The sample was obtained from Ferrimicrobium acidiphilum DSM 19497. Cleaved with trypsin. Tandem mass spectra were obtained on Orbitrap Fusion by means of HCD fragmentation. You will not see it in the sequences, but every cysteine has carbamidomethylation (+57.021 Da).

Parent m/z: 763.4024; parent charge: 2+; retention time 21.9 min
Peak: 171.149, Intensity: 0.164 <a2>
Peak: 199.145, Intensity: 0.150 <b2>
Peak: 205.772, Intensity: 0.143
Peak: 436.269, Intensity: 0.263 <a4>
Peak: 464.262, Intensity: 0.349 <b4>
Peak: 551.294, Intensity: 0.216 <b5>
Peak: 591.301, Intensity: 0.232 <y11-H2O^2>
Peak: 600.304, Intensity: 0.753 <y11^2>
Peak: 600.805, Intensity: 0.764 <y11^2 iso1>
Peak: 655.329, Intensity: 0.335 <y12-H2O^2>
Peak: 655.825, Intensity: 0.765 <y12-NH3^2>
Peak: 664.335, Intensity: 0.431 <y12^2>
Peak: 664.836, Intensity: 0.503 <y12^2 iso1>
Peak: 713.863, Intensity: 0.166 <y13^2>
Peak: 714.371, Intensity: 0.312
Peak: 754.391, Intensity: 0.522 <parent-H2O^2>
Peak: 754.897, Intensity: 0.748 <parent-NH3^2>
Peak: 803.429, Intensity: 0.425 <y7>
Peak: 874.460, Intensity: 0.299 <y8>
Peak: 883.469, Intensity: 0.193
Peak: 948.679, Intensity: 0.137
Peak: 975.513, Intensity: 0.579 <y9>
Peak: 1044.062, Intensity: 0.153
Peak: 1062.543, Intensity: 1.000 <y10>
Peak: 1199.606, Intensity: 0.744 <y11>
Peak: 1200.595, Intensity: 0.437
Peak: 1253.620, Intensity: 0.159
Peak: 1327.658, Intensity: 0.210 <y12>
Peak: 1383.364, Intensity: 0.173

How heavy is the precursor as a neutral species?
1524.790 Da, from (m/z − 1.00728) × 2.

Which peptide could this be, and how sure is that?
#1 VVQHSTASAIEEVR: almost certain

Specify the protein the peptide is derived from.
Delta-aminolevulinic acid dehydratase (hemB, A0A0D8FWJ4), residues 52 to 65.

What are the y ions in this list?
y7, y8, y9, y10, y11, y12 and y13.